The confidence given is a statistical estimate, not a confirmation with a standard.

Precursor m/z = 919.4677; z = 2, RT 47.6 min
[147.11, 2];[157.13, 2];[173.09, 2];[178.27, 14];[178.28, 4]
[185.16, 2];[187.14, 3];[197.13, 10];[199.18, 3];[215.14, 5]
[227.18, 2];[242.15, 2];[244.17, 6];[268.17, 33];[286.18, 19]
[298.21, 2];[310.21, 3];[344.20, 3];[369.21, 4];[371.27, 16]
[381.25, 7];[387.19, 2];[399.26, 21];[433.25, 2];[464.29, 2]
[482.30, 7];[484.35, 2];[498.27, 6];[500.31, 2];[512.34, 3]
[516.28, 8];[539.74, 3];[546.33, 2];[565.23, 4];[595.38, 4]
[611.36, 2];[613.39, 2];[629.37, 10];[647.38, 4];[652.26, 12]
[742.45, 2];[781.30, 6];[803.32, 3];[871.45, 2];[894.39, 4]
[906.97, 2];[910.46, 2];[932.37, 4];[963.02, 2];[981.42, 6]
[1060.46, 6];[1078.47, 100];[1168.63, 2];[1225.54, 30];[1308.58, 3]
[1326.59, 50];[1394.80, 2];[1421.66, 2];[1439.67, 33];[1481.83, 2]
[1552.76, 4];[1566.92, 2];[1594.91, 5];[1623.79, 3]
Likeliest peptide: ITAIITFPSLESC(cam)EEK (very high)
PTMs: carbamidomethylation on C13
Formula: C81H132N18O28S
Intensity explained: 79%
Cleavages seen: 12 of 15
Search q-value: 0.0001
From protein: WD repeat-containing protein 41 (WDR41, Q9HAD4)
Taxon: Homo sapiens
Observed mass: 1836.921 Da
Marked peaks: 147.11 y1 | 173.09 int(TA) | 187.14 a2 | 197.13 b2-H2O | 199.18 int(II-CO) | 215.14 b2 | 227.18 int(II) | 268.17 b3-H2O | 286.18 b3 | 298.21 int(AII) | 371.27 a4 | 381.25 b4-H2O | 387.19 y3-H2O | 399.26 b4 | 484.35 a5 | 512.34 b5 | 539.74 y9++ | 565.23 y4 | 595.38 b6-H2O | 613.39 b6 | 652.26 y5 | 742.45 b7-H2O | 781.30 y6 | 894.39 y7 | 910.46 precursor-H2O++ | 981.42 y8 | 1060.46 y9-H2O | 1078.47 y9 | 1225.54 y10 | 1308.58 y11-H2O | 1326.59 y11 | 1421.66 y12-H2O | 1439.67 y12 | 1552.76 y13 | 1623.79 y14

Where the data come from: Organisms in this study: Homo sapiens and Mus musculus. Experimental condition: genotype: JMJD5 wild type. Protease: trypsin. Acquired on Orbitrap Fusion Lumos with HCD.